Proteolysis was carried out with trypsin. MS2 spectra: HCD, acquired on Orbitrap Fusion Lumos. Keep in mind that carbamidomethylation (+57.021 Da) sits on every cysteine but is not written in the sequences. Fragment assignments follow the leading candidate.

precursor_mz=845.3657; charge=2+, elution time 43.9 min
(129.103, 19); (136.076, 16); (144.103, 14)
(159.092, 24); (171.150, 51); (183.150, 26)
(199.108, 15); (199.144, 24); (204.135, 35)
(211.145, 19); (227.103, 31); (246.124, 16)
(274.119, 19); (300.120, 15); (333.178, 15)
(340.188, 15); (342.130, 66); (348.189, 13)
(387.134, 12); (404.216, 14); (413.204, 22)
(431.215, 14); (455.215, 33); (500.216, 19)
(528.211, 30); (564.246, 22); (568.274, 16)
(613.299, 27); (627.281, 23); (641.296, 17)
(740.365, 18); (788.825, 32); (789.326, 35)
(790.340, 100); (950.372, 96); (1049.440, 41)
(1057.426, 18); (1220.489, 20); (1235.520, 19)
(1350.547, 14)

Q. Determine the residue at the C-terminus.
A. The residue is lysine (K).

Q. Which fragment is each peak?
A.
204.135 → y2 +GK
333.178 → y3 +E
404.216 → y4 +A
564.246 → y5 +C
790.340 → y7 +PE
950.372 → y8 +C
1049.440 → y9 +V
1235.520 → y10 +W
1350.547 → y11 +D
788.825 → y13++ +PE
211.145 → b2 +LP
340.188 → b3 +E
455.215 → b4 +D
641.296 → b5 +W
740.365 → b6 +V
129.103 → y1-H2O
183.150 → a2
613.299 → a5
199.108 → int. PE-CO
227.103 → int. PE
342.130 → int. PED
387.134 → int. CPE
528.211 → int. PEDW
627.281 → int. PEDWV
159.092 → immonium W
789.326 → y13++ 13C

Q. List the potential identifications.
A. LPEDWVCPECAEGK (0.99)

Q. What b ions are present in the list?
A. b2, b3, b4, b5 and b6.

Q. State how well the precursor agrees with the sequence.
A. Theory gives m/z 845.3660; the error is then -0.4 ppm.

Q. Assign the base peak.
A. Assignment for m/z 790.340: y7, i.e. the last 7 residues (PECAEGK), charge 1+.

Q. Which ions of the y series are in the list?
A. y2, y3, y4, y5, y7, y8, y9, y10, y11 and y13.